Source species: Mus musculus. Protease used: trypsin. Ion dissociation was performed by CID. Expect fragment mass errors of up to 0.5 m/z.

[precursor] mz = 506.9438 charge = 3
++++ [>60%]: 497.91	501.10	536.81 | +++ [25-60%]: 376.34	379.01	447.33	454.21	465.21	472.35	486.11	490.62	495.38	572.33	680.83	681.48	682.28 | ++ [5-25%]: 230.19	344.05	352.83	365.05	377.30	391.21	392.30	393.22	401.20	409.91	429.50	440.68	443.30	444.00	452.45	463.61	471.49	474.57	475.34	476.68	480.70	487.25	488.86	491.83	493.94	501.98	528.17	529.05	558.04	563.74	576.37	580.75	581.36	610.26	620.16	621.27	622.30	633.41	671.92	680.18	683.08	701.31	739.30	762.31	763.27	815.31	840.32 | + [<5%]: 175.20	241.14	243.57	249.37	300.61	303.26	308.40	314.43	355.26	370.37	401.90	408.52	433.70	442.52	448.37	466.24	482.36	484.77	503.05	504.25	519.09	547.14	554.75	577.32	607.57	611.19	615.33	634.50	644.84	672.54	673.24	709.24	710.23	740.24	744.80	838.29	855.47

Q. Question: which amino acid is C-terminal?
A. Lysine, symbol K.

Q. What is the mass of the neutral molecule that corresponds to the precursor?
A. First m/z − 1.00728, then × 3: 1517.810 Da.

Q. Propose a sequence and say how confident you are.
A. (tmt)-GPSTENQEAK(tmt)
Confidence: secure

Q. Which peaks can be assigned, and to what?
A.
y1 376.34
y1 13C 377.30
a3 443.30
y2 447.33
y2 13C 448.37
b7++ 472.35
y6++ 474.57
prec-H2O+++ 501.10
b8++ 536.81
b4 or b9++ 572.33
y3 576.37
y3 13C 577.32
b5 701.31